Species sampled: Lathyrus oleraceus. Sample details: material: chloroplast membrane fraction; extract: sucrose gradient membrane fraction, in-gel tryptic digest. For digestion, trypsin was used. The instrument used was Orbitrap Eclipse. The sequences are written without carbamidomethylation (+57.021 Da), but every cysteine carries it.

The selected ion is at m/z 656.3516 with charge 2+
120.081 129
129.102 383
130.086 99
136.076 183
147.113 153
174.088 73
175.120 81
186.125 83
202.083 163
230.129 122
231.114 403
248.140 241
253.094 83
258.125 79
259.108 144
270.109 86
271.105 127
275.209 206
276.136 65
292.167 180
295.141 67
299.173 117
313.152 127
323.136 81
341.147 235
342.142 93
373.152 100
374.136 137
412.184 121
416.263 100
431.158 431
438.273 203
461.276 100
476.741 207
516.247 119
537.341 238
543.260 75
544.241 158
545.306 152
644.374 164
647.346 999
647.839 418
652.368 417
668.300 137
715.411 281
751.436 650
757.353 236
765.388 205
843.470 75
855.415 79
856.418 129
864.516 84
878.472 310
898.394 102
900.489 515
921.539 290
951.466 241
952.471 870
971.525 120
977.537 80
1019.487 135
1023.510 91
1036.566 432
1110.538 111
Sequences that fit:
  QFDGLVDVYKK (very strong, 99%)
Modified residues: none | Chemical formula: C61H94N14O18 | Share of listed intensity explained: 54% | Bond coverage: 9 of 10 | Observed mass: 1310.689 Da | Residues whose order the peaks leave open: Q1-F2
Peak labels:
ion	m/z
prec-H2O^2	647.346
y6	751.436
y9	1036.566
b4-NH3	431.158
prec-NH3^2	647.839
y5	652.368
y1-H2O	129.102
y8	921.539
a2	248.140
y4	537.341
b7-H2O	757.353
y2	275.209
y3	438.273
Imm-Y	136.076
int YK	292.167
b5-NH3	544.241
y1	147.113
b2-NH3	259.108
b3-NH3	374.136
b9-H2O	1019.487
Imm-F	120.081
b8-H2O	856.418
y8^2	461.276
b3-H2O	373.152
y1-NH3	130.086
y7	864.516
b2-H2O	258.125
b5-H2O	543.260
b2	276.136